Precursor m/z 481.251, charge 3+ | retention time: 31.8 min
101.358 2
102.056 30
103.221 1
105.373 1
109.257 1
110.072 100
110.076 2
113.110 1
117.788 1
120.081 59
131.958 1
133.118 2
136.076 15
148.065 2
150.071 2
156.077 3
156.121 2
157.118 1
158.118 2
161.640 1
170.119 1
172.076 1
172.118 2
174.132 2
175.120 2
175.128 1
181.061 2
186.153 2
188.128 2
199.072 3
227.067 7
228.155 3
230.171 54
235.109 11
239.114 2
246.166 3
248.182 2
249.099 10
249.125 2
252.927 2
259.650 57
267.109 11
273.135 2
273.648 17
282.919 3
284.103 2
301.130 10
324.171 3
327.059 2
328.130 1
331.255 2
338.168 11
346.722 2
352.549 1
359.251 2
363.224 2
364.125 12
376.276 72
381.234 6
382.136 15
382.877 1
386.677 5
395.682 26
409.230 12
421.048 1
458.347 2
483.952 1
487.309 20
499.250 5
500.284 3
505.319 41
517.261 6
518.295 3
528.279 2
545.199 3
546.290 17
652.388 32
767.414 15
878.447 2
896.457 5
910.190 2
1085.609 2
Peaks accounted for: nothing assigned
Match: no confident match
Precursor neutral mass: 1440.731 Da

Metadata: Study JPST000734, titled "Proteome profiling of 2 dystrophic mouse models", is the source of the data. Species of origin: Mus musculus. Conditions of this sample: strain: C57BL/6 background; material: tibialis anterior muscle; health: mixed: healthy and Duchenne muscular dystrophy models; time: 80 weeks of age; multiplexed genotypes: wild type, mdx, mdx52 (3 mice each); fraction: IEF fraction 65. Protein cleavage by trypsin. Recorded with HCD fragmentation (instrument: Q Exactive).